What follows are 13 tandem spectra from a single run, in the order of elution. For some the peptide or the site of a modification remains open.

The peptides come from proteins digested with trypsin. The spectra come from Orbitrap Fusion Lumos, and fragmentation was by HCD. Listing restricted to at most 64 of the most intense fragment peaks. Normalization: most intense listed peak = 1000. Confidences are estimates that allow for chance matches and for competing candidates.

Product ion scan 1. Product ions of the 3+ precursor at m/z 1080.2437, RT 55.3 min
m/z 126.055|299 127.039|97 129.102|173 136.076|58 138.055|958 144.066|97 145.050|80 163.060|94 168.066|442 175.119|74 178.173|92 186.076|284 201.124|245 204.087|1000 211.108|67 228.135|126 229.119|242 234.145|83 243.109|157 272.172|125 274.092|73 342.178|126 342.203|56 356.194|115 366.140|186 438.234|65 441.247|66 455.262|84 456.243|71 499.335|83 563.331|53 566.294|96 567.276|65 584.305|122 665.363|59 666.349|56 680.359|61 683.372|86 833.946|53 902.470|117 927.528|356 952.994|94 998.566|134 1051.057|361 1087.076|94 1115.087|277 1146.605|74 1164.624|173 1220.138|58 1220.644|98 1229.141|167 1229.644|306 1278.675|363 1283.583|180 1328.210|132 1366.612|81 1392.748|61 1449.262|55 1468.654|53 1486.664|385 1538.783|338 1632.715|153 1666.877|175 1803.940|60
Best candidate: EVINQVVEVGAPVTHKGD[Dehydrated]ESGLAPTTEVKPR
Est. probability: 0.55
Runners-up: EVINQVVEVGAPVTHKGDES[Dehydrated]GLAPTTEVKPR 0.20; EVINQVVEVGAPVTHKGDE[Dehydrated]SGLAPTTEVKPR 0.10
Peak identities (first sequence): 175.119 (y1); 201.124 (a2); 211.108 (b2-H2O); 228.135 (int(IN)); 229.119 (b2); 243.109 (int(NQ)); 272.172 (y2); 342.178 (int(NQV)); 342.203 (b3); 356.194 (int(INQ)); 438.234 (b4-H2O); 441.247 (int(NQVV)); 455.262 (y8-H2O 2+); 456.243 (b4); 499.335 (y4); 563.331 (int(PVTHK)); 566.294 (b5-H2O); 567.276 (b5-NH3); 584.305 (b5); 665.363 (b6-H2O); 666.349 (b6-NH3); 683.372 (b6); 833.946 (y16 2+); 902.470 (y17 2+); 927.528 (y8); 952.994 (y18 2+); 998.566 (y9); 1051.057 (y20 2+); 1115.087 (y22 2+); 1164.624 (y23 2+); 1220.138 (y24-H2O 2+); 1220.644 (y24-H2O 2+ 13C); 1229.141 (y24 2+); 1229.644 (y24 2+ 13C); 1278.675 (y25 2+); 1328.210 (y26 2+); 1449.262 (y28 2+); 1538.783 (y15); 1666.877 (y16); 1803.940 (y17)

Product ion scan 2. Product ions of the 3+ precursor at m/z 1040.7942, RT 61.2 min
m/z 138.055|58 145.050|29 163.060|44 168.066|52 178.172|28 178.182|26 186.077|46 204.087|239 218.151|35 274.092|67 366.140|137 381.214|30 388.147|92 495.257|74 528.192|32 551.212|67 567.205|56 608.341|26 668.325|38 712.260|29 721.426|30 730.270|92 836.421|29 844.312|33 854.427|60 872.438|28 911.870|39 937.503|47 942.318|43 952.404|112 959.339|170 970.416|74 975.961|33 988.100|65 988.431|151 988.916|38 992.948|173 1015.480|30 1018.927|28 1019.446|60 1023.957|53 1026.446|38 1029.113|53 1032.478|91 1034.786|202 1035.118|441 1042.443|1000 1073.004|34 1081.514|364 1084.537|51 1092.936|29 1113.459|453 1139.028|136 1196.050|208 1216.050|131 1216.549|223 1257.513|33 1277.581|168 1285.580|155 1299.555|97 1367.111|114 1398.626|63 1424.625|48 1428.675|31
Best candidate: none found

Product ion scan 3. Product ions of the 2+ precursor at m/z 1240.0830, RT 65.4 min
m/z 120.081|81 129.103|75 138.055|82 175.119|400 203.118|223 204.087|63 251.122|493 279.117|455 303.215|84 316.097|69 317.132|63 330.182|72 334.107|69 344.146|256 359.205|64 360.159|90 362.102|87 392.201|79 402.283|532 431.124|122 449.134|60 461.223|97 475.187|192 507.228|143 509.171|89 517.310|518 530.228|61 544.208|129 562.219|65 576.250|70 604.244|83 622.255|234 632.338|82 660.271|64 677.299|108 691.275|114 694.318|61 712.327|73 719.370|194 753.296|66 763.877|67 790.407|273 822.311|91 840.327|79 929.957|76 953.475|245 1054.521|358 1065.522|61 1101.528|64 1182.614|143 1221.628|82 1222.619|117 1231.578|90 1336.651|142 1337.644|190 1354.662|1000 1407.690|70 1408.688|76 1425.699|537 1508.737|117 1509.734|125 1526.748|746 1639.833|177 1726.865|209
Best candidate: FMLDDMSITAN[Deamidated]GKTYASDDVKR
Est. probability: 0.85
Bond coverage: 19 of 21
Peak identities: 120.081 (immonium F); 175.119 (y1); 251.122 (a2); 279.117 (b2); 303.215 (y2); 316.097 (int(DMS-H2O)); 334.107 (int(DMS)); 344.146 (int(LDD)); 360.159 (int(MLD)); 362.102 (int(DDM)); 392.201 (b3); 402.283 (y3); 449.134 (int(DDMS)); 475.187 (int(MLDD)); 507.228 (b4); 517.310 (y4); 604.244 (b5-H2O); 622.255 (b5); 632.338 (y5); 719.370 (y6); 753.296 (b6); 763.877 (y14 2+); 790.407 (y7); 822.311 (b7-H2O); 840.327 (b7); 953.475 (y8); 1054.521 (y9); 1182.614 (y10); 1221.628 (y11-H2O); 1222.619 (y11-NH3); 1231.578 (p-NH3 2+); 1336.651 (y12-H2O); 1337.644 (y12-NH3); 1354.662 (y12); 1407.690 (y13-H2O); 1408.688 (y13-H2O 13C); 1425.699 (y13); 1508.737 (y14-H2O); 1509.734 (y14-NH3); 1526.748 (y14); 1639.833 (y15); 1726.865 (y16)

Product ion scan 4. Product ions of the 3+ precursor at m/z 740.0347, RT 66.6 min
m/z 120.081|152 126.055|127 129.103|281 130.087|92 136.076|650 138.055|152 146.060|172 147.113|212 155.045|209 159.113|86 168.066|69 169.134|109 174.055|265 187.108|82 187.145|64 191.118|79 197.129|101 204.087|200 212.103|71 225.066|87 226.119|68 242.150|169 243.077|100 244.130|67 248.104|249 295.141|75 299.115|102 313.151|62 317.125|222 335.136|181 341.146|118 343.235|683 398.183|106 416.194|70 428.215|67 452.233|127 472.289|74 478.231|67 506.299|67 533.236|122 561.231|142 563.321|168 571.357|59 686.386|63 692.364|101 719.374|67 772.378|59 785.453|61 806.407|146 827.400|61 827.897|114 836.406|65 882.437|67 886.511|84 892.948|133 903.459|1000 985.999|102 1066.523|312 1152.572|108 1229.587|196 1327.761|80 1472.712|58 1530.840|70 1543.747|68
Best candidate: GW[Trp->Kynurenin]SVLQADKYYPNEGYPVK
Est. probability: 0.90
Bond coverage: 15 of 18
Peak identities: 129.103 (y1-H2O); 130.087 (y1-NH3); 136.076 (immonium Y); 147.113 (y1); 159.113 (int(SV-CO)); 169.134 (int(PV-CO)); 187.108 (int(SV)); 197.129 (int(PV)); 212.103 (int(PN)); 242.150 (int(LQ)); 244.130 (int(DK)); 248.104 (b2); 317.125 (b3-H2O); 335.136 (b3); 341.146 (int(PNE)); 343.235 (y3); 416.194 (b4-H2O); 428.215 (int(LQAD)); 452.233 (y8 2+); 478.231 (int(ADKY)); 506.299 (y4); 561.231 (int(PNEGY)); 563.321 (y5); 692.364 (y6); 772.378 (y13 2+); 806.407 (y7); 827.400 (y14-H2O 2+); 827.897 (y14-NH3 2+); 836.406 (y14 2+); 892.948 (y15 2+); 903.459 (y8); 985.999 (y17 2+); 1066.523 (y9); 1152.572 (b10); 1229.587 (y10); 1472.712 (y12); 1543.747 (y13)

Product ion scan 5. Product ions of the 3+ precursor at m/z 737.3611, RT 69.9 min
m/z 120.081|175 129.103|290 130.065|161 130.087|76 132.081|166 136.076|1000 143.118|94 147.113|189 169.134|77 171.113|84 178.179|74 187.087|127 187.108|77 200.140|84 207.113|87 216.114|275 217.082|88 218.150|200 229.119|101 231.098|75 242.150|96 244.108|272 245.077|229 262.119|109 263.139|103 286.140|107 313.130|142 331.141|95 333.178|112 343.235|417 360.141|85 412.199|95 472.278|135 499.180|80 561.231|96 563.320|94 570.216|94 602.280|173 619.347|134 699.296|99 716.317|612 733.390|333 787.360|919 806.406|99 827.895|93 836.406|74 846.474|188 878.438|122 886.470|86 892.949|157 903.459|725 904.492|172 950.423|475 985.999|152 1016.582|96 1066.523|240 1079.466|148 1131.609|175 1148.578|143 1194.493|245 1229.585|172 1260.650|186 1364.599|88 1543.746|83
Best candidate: KTEIFNIGLDEYAND[Dehydrated]ATDAK
Est. probability: 0.65
Runners-up: KTEIFNIGLDEYANDAT[Dehydrated]DAK 0.20
Peak identities (first sequence): 120.081 (immonium F); 129.103 (y1-H2O); 130.087 (y1-NH3); 136.076 (immonium Y); 143.118 (int(IG-CO)); 147.113 (y1); 171.113 (int(IG)); 200.140 (y2-H2O); 217.082 (int(TD)); 218.150 (y2); 229.119 (int(LD)); 231.098 (int(TE)); 245.077 (int(DE)); 262.119 (int(FN)); 286.140 (int(GLD)); 333.178 (y3); 472.278 (b4); 602.280 (y6); 619.347 (b5); 699.296 (y7-NH3); 716.317 (y7); 733.390 (b6); 787.360 (y8); 846.474 (b7); 886.470 (b8-NH3); 950.423 (y9); 1016.582 (b9); 1079.466 (y10); 1131.609 (b10); 1194.493 (y11); 1260.650 (b11); 1364.599 (y13)

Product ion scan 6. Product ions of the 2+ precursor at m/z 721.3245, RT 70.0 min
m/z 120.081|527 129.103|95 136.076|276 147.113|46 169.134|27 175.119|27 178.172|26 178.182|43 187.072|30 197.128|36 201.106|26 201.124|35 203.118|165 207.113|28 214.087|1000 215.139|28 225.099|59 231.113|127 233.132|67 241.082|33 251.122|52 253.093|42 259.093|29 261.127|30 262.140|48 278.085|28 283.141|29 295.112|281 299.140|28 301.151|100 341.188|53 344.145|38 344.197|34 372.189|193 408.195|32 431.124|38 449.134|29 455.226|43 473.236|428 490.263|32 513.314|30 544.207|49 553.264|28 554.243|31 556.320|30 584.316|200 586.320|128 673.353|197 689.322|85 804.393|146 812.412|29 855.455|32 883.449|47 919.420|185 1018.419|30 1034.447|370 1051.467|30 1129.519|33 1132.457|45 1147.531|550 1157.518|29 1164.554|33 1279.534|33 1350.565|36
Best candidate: no peptide assigned

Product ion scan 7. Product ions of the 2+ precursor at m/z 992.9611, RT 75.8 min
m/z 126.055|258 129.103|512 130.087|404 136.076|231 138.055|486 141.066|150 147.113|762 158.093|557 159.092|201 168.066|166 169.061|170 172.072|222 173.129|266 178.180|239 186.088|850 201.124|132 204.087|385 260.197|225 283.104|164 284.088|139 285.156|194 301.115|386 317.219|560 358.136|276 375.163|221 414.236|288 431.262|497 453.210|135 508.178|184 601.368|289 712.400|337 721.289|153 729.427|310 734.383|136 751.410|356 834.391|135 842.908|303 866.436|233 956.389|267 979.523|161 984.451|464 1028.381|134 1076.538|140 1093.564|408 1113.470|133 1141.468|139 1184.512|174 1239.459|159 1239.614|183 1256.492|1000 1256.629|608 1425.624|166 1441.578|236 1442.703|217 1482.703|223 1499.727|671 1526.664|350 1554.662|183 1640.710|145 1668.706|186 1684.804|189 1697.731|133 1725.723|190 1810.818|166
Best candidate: NADGQGWYNLDQGLNGIK, carrying a sodium ion in place of a proton (+21.982 Da) at an undetermined site
Est. probability: 0.90
Peak identities: 129.103 (y1-H2O); 130.087 (y1-NH3); 136.076 (immonium Y); 147.113 (y1); 158.093 (a2); 159.092 (immonium W); 169.061 (b2-NH3); 172.072 (int(NG)); 186.088 (b2); 260.197 (y2); 283.104 (b3-H2O); 284.088 (b3-NH3); 285.156 (int(GLN)); 301.115 (b3); 317.219 (y3); 358.136 (b4); 414.236 (y4-NH3); 431.262 (y4); 601.368 (y6); 712.400 (y7-NH3); 729.427 (y7); 834.391 (y15-NH3 2+); 842.908 (y15 2+); 866.436 (y8); 979.523 (y9); 984.451 (p-NH3 2+); 1076.538 (y10-NH3); 1093.564 (y10); 1239.459 (b11-NH3); 1256.492 (b11); 1256.629 (y11); 1441.578 (b13); 1442.703 (y12); 1482.703 (y13-NH3); 1499.727 (y13); 1526.664 (a14); 1554.662 (b14); 1640.710 (a15); 1668.706 (b15); 1684.804 (y15); 1697.731 (a16); 1725.723 (b16)

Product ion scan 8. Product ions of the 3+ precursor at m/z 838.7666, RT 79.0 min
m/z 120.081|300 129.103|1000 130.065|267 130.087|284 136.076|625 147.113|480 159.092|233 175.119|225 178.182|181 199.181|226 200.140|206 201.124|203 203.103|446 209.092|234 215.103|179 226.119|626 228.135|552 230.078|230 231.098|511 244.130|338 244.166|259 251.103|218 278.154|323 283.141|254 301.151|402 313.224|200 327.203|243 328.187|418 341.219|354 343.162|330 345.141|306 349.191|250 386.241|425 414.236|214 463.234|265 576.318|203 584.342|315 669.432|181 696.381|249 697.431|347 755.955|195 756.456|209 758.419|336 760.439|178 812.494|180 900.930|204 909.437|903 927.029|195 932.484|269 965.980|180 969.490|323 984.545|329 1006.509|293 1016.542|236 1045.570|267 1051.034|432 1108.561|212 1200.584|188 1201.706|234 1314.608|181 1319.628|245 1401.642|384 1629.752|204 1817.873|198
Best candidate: no confident match

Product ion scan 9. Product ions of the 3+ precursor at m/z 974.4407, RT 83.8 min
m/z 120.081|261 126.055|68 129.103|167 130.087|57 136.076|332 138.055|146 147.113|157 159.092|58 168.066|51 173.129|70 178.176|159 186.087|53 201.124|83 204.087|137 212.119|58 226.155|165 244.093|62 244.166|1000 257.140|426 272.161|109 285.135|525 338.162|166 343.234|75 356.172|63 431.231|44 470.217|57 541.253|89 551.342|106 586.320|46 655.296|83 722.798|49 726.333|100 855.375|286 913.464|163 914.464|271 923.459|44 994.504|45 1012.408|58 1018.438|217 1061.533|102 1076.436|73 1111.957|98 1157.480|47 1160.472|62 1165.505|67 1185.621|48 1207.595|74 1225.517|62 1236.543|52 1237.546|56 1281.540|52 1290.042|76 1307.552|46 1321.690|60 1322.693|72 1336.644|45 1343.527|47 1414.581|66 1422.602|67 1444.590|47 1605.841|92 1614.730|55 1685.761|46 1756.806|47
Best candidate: HFANANAEYFAADYESAEQALNEVPK with a sodium ion in place of a proton (+21.982 Da); the site is not settled
Est. probability: 0.90
Peak identities: 120.081 (immonium F); 129.103 (y1-H2O); 130.087 (y1-NH3); 136.076 (immonium Y); 147.113 (y1); 186.087 (int(AN)); 226.155 (y2-H2O); 244.093 (int(NE)); 244.166 (y2); 257.140 (a2); 285.135 (b2); 338.162 (b3-H2O); 343.234 (y3); 356.172 (b3); 470.217 (b4); 541.253 (b5); 586.320 (y5); 655.296 (b6); 726.333 (b7); 855.375 (b8); 1012.408 (b18 2+); 1018.438 (b9); 1076.436 (b19 2+); 1111.957 (b20 2+); 1165.505 (b10); 1207.595 (y11); 1225.517 (b22 2+); 1236.543 (b11); 1237.546 (b11 13C); 1281.540 (b23-NH3 2+); 1290.042 (b23 2+); 1336.644 (y12); 1422.602 (b13); 1614.730 (y14); 1685.761 (y15); 1756.806 (y16)

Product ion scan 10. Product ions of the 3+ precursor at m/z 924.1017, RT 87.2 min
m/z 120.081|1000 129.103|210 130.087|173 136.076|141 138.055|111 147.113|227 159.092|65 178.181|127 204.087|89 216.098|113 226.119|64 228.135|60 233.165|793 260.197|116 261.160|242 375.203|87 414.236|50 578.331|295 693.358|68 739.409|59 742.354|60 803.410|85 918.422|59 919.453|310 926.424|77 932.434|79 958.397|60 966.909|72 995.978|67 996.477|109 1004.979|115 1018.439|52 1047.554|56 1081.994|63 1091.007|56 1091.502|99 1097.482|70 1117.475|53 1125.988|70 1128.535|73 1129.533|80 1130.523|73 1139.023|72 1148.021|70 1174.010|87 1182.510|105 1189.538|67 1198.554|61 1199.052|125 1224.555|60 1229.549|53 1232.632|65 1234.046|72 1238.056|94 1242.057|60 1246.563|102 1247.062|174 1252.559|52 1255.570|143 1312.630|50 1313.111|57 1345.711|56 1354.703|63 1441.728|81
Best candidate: FLNTNGDWYYILGQKPEDGGGFLK with a calcium ion in place of two protons (+37.947 Da) (unlocalised)
Est. probability: 0.90
Peak identities: 120.081 (immonium F); 129.103 (y1-H2O); 130.087 (y1-NH3); 136.076 (immonium Y); 147.113 (y1); 159.092 (immonium W); 216.098 (int(NT)); 228.135 (int(LN)); 233.165 (a2); 260.197 (y2); 261.160 (b2); 375.203 (b3); 578.331 (y6); 693.358 (y7); 918.422 (p-NH3 3+); 919.453 (y9); 926.424 (b15 2+); 1047.554 (y10); 1081.994 (y19-H2O 2+); 1091.007 (y19 2+); 1091.502 (y19 2+ 13C); 1139.023 (y20-H2O 2+); 1148.021 (y20 2+); 1174.010 (b21-NH3 2+); 1182.510 (b21 2+); 1189.538 (y21-H2O 2+); 1198.554 (y21 2+); 1199.052 (y21 2+ 13C); 1232.632 (y12); 1246.563 (y22-H2O 2+); 1247.062 (y22-H2O 2+ 13C); 1255.570 (y22 2+); 1345.711 (y13)

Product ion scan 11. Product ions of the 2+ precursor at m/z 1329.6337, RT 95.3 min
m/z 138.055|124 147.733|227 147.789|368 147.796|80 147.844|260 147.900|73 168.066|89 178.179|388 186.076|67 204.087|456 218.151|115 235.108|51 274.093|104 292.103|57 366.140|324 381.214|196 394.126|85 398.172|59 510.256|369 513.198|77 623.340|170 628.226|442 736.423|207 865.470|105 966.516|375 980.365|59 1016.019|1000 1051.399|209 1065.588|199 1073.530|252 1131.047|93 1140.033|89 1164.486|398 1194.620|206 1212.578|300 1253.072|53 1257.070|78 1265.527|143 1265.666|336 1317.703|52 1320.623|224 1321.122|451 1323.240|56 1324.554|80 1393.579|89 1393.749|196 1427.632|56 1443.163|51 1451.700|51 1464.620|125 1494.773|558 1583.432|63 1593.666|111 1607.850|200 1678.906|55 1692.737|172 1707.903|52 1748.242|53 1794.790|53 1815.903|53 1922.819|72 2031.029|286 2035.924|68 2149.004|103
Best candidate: AYYDDPN[Ammonia-loss]GTALTQAEVTELIEYAK
Est. probability: 0.70
Peak identities: 218.151 (y2); 235.108 (b2); 381.214 (y3); 394.126 (int(YDD)); 398.172 (b3); 510.256 (y4); 513.198 (b4); 623.340 (y5); 628.226 (b5); 736.423 (y6); 865.470 (y7); 966.516 (y8); 980.365 (b9); 1016.019 (y19 2+); 1051.399 (b10); 1065.588 (y9); 1073.530 (y20 2+); 1131.047 (y21 2+); 1164.486 (b11); 1194.620 (y10); 1212.578 (y22 2+); 1265.527 (b12); 1265.666 (y11); 1320.623 (p-H2O 2+); 1321.122 (p-NH3 2+); 1393.579 (b13); 1464.620 (b14); 1494.773 (y13); 1593.666 (b15); 1607.850 (y14); 1678.906 (y15); 1692.737 (b16); 1922.819 (b18); 2031.029 (y19); 2035.924 (b19); 2149.004 (b20)

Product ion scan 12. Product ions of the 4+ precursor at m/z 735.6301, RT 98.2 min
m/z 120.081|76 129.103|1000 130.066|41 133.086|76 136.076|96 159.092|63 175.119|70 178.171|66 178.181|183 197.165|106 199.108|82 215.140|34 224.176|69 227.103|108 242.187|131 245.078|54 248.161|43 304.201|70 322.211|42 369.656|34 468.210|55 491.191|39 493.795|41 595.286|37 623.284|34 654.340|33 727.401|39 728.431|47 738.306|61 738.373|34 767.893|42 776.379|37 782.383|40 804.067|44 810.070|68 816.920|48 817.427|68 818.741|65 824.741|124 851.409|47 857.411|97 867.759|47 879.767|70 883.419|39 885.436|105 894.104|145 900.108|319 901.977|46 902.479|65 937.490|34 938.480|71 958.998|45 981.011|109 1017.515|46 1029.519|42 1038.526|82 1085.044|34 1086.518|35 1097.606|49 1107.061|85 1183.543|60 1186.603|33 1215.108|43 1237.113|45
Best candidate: not identified

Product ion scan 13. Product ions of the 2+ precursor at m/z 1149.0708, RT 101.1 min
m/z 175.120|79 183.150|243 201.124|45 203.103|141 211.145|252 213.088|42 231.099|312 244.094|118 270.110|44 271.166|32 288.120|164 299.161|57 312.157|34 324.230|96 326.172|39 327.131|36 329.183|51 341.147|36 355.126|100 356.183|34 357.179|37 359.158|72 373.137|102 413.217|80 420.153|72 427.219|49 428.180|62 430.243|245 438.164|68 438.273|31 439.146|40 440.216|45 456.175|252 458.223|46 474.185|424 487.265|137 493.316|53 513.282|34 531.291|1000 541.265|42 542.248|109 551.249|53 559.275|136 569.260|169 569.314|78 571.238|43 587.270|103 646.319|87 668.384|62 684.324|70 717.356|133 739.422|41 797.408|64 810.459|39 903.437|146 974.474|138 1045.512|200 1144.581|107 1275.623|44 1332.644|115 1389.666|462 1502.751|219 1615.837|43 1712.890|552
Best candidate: none found